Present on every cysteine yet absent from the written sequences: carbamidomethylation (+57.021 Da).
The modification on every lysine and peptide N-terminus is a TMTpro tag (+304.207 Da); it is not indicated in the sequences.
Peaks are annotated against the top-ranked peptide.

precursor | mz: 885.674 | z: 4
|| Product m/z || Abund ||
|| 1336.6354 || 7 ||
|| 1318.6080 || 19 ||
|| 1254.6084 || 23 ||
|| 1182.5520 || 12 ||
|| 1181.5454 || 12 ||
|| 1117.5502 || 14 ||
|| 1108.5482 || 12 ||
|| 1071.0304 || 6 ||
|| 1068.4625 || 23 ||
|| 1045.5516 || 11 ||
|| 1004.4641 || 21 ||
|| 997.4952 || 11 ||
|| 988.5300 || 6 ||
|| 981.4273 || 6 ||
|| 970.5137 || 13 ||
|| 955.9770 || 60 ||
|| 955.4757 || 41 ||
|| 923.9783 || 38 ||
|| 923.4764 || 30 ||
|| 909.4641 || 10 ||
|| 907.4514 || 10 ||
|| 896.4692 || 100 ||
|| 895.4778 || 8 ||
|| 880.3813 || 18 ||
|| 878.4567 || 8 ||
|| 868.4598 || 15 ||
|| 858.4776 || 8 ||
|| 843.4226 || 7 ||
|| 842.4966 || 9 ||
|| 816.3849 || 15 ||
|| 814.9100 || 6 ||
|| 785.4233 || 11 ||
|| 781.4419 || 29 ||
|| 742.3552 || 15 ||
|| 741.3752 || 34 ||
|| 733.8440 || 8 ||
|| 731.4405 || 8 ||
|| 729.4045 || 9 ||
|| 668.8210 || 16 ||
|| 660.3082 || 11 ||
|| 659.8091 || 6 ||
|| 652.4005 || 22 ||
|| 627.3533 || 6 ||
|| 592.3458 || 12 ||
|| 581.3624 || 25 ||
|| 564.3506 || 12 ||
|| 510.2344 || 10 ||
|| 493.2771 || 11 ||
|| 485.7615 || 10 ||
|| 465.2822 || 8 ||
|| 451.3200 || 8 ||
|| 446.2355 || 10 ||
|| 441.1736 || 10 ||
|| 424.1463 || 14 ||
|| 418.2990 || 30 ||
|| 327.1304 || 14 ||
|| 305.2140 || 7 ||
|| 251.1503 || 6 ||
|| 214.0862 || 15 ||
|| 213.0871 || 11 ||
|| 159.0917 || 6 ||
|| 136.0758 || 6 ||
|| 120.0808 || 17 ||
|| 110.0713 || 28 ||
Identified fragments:
mz,ion
896.4692,b5
955.9770,y19^2 iso1
955.4757,y19^2
923.9783,y19-CH4SO^2 iso1
418.2990,b1
923.4764,y19-CH4SO^2
781.4419,b4
110.0713,imm H
581.3624,b2
1254.6084,y12-CH4SO
1068.4625,y10
652.4005,b3
1004.4641,y10-CH4SO
1318.6080,y12
880.3813,y8
120.0808,imm F
816.3849,y8-CH4SO
1117.5502,y11-CH4SO
327.1304,int. PDN
1108.5482,b7
1182.5520,y11 iso1
1181.5454,y11
213.0871,int. DP
493.2771,int. PGAGPL
446.2355,y4-CH4SO
510.2344,y4
441.1736,int. PDNN
878.4567,b5-H2O
1336.6354,b9
305.2140,cleaved tag
659.8091,y12^2
981.4273,y9
251.1503,int. HL
136.0758,imm Y
Assignment: IYAEDPDNNFM[Oxidation]PGAGPLVHLSTPSADM[Oxidation]STR, probability 0.90
Share of listed intensity explained: 68%; Bond coverage: 14 of 29; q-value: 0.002; Measured neutral mass: 3538.667 Da; Residues whose order the peaks leave open: P6-D7, F10-M11, P12-V18, P23-D26, M27-R30

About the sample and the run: The sample analysed here came from Mus musculus. Sample conditions: extract: streptavidin-enriched biotinylated proteins; fraction: fraction 5. Proteolytic enzyme: trypsin. Fragmentation mode: HCD.